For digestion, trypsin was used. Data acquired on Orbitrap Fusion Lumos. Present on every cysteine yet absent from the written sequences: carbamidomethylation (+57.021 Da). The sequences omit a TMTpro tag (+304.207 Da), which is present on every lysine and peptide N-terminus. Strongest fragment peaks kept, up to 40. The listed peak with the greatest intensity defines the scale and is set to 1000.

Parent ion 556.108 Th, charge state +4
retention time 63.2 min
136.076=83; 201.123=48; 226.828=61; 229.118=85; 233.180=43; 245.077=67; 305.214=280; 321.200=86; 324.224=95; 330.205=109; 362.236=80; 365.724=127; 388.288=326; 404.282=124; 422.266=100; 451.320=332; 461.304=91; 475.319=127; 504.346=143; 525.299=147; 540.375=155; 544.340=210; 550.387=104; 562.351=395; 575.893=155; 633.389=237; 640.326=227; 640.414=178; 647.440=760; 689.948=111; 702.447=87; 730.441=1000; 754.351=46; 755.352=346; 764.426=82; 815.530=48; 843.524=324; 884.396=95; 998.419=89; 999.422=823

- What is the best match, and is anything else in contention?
  VASPAIVEAKPVK (prob. 99%)

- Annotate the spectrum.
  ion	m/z
y1	451.320
y2	550.387
y3	647.440
y3²⁺	324.224
y4²⁺	540.375
y5²⁺	575.893
y6²⁺	640.414
y7²⁺	689.948
b1	404.282
b2	475.319
b3	562.351
b5	730.441
b6	843.524
b3-H2O	544.340
a5	702.447
a6	815.530
int. VE-CO	201.123
int. VE	229.118
int. AK	504.346
int. EAK	633.389
tag ion	305.214

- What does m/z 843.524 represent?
  m/z: 843.524 | Ion: b6 | Description: the first 6 residues (VASPAI), charge 1+

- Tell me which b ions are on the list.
  b1, b2, b3, b5 and b6.

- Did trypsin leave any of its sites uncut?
  None present.